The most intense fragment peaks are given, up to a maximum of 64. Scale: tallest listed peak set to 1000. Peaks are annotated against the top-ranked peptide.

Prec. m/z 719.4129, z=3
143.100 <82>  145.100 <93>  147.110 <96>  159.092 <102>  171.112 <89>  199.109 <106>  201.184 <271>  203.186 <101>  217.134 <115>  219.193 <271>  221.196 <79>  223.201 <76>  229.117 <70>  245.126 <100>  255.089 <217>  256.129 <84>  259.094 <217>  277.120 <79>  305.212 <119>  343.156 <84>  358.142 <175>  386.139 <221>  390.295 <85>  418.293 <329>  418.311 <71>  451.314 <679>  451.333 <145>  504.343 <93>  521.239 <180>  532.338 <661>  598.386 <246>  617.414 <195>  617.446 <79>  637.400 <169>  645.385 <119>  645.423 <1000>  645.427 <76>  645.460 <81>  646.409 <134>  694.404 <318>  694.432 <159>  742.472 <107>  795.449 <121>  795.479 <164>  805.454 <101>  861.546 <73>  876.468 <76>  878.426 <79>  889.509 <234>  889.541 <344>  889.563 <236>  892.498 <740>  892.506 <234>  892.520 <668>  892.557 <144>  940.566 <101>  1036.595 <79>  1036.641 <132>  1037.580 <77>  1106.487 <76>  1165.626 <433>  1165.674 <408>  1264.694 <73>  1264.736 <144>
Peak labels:
451.314  y1 +K(+304.21)
637.400  y2 +W
694.432  y3 +G
795.479  y4 +T
892.520  y5 +P
418.293  b1 +(+304.21)-L
532.338  b2 +N
645.423  b3 +L
742.472  b4 +P
889.541  b5 +F
1036.595  b6 +F
1165.674  b7 +E
1264.736  b8 +V
390.295  a1
504.343  a2
861.546  a5
171.112  int PT-CO
199.109  int PT
217.134  int PF-CO
229.117  int EV
245.126  int PF
256.129  int PTG
277.120  int FE
521.239  int PFFE
159.092  imm W
305.212  cleaved tag
Shortlist: {"(+304.21)-LNLPFFEVPTGWK(+304.21)": "very high"}
PTMs: an iTRAQ 8-plex tag on the N-terminus and an iTRAQ 8-plex tag on K13; Monoisotopic mass: 2155.2291 Da; Precursor mass error: -5.7 ppm; Matched intensity: 50%; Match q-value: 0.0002; Protein: phosphoglucomutase (alpha-D-glucose-1,6-bisphosphate-dependent) (DS421_19g675230, A0A6B9VF09); Protein's organism: Arachis hypogaea; Measured neutral mass: 2155.217 Da; Order taken from the database: none

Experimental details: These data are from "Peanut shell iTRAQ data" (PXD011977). Taxonomy: Arachis hypogaea. Sample conditions: run type: fraction series; material: shell; extract: high-pH reversed-phase peptide fraction; itraq channels: mixed treatment conditions. Proteins were subjected to digestion with trypsin. The instrument used was TripleTOF 5600.